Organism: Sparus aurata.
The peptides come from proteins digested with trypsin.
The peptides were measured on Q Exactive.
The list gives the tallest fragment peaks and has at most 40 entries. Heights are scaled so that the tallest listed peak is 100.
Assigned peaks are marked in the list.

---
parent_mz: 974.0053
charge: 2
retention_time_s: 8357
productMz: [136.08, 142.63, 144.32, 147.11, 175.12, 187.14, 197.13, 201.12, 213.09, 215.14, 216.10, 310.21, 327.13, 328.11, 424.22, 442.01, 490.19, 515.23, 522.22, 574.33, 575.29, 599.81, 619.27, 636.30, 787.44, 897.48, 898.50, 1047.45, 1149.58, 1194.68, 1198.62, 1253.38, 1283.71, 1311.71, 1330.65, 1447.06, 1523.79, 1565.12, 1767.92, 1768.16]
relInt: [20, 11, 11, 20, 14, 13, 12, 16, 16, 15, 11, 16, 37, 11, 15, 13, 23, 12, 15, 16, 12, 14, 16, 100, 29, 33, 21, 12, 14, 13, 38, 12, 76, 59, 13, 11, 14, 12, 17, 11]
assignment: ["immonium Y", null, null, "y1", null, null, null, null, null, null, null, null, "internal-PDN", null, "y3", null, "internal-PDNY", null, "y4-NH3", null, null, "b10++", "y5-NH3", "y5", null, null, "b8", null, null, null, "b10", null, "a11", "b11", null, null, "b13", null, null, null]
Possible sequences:
- SEGLLRELWNIPDNYK: 90%
Modified residues: none
Formula: C88H135N23O27
Theoretical neutral mass: 1945.9898 Da
Precursor mass error: +3.2 ppm
Cleavages seen: 5 of 15
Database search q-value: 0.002
Protein match: Phosphoserine aminotransferase (PSAT1, A0A671XPG8)
Taxon: Sparus aurata
Observed mass: 1945.996 Da
Order not shown by the fragments: S1-L8, W9-N10, P12-D13, N14-Y15